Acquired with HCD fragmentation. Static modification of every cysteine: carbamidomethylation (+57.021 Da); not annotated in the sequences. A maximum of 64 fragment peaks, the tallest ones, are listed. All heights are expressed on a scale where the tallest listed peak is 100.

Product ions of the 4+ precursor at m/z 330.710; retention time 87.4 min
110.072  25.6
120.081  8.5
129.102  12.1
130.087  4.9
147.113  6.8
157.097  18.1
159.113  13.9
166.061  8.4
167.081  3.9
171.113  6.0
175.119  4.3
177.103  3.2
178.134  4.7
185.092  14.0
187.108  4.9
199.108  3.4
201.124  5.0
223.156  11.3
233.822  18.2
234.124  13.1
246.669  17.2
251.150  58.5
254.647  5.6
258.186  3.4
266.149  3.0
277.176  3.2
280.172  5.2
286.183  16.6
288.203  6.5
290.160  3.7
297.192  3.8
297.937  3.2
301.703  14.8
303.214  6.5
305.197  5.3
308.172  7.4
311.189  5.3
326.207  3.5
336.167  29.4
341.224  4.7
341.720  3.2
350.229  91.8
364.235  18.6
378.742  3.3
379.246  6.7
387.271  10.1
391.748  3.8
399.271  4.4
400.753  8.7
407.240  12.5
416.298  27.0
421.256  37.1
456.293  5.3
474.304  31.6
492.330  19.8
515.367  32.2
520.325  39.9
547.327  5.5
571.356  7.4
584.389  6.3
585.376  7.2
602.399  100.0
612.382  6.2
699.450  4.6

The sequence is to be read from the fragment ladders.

The neutral mass is 1318.811 Da for the 4+ precursor at m/z 330.710.

y ladder from the C-terminus, baseline water + proton = 19.018:
y1 147.113: +128.095 = K
y2 303.214: +156.101 = R
y3 416.298: +113.084 = L/I
y4 515.367: +99.069 = V
y5 602.399: +87.032 = S
y6 699.450: +97.051 = P
Delta (MH+ - last y): 620.37 = an unassigned stretch

b series, read from the N-terminus, starting from a proton (1.007):
b2 251.150: +250.143 = a gap, perhaps H + L/I
b3 364.235: +113.085 = L/I
b4 421.256: +57.021 = G
b5 520.325: +99.069 = V

Given the precursor mass, the b ion at 520.325 and the y ion at 699.450 break bonds that are 101.05 apart: T

Sequence with mass gaps: [gap 250.143]LGVTPSVLRK. Each L may be isoleucine.

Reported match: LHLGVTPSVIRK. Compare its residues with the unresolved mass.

250.143: LH, 250.143 by calculation
Peptide mass: 1318.809 Da (calculated).

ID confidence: 99%
Peak labels:
  602.40 y5+
  350.23 y6++
  251.15 b2+
  520.33 b5+
  421.26 b4+
  515.37 y4+
  416.30 y3+
  110.07 immonium H
  492.33 a5+
  364.24 b3+
  233.82 y6+++
  157.10 int GV
  301.70 y5++
  185.09 int PS
  159.11 int SV-CO
  407.24 int HLGV
  129.10 y1-H2O+
  223.16 a2+
  400.75 y7++
  308.17 int HLG
  585.38 y5-NH3+
  147.11 y1+
  303.21 y2+
  584.39 y5-H2O+
  171.11 int LG
  456.29 int SVIR
  311.19 b6++
  201.12 int VT
  130.09 y1-NH3+
  187.11 int SV
  341.22 y6-H2O++
  699.45 y6+
  399.27 y3-NH3+
  167.08 int PS-H2O
  391.75 y7-H2O++
  326.21 precursor-H2O++++
  258.19 y4++
  199.11 int TP
  341.72 y6-NH3++